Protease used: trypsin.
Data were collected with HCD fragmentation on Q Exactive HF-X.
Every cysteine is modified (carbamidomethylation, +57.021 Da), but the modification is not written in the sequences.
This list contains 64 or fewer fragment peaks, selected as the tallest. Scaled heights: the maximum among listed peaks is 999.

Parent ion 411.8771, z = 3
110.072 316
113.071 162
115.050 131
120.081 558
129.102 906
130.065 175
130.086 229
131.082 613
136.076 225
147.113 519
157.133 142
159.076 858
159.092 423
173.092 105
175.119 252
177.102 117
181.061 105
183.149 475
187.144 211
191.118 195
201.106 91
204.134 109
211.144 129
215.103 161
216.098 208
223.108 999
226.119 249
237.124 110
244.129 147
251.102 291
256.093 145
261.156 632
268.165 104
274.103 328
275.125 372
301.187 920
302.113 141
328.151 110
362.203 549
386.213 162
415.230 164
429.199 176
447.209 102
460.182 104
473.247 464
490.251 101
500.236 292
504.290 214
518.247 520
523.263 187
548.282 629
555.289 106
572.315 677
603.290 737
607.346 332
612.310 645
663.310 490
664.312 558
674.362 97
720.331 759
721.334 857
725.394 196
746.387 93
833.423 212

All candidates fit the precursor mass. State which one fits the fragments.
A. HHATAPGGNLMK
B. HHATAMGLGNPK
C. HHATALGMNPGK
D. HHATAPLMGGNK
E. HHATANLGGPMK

C

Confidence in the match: 99%
Fragment assignments: 147.113: y1+, 204.134: y2+, 301.187: y3+, 415.230: y4+, 603.290: y6+, 275.125: b2+, 447.209: b4+, 518.247: b5+, 129.102: y1-H2O+, 130.086: y1-NH3+, 328.151: b3-H2O+, 429.199: b4-H2O+, 215.103: b4-H2O++, 500.236: b5-H2O+, 490.251: a5+, 226.119: int. ATA-H2O, 244.129: int. ATA, 110.072: Imm-H
Likely interfering peptide: TGDWTNK (2+, m/z 411.19): 159.076: b2+, 261.156: y2+, 274.103: b3+, 362.203: y3+, 460.182: b4+, 548.282: y4+, 663.310: y5+, 720.331: y6+